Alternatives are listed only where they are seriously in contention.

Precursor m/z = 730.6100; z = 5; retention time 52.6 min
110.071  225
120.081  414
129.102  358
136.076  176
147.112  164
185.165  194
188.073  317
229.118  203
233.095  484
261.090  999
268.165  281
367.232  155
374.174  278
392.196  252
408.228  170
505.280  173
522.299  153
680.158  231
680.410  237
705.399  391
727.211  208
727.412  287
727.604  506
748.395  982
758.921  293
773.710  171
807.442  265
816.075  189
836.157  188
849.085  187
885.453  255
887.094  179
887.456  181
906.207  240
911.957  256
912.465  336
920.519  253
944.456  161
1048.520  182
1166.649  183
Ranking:
1. LDNEKEGFPITAIREIKILRQLTHQSIINMK - 60%
2. other - 40%
Neutral mass: 3648.014 Da
Assigned peaks:
110.071 immonium H
120.081 immonium F
129.102 y1-H2O
147.112 y1
229.118 b2
392.196 y3
408.228 y7-H2O²⁺
505.280 y4
705.399 y6
727.211 prec-NH3⁵⁺
727.412 prec-NH3⁵⁺+i
836.157 y21³⁺
906.207 y23³⁺
1166.649 y10-H2O

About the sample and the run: Sample species: Homo sapiens. Peptides were generated by digestion with trypsin. Fragmentation was carried out by HCD.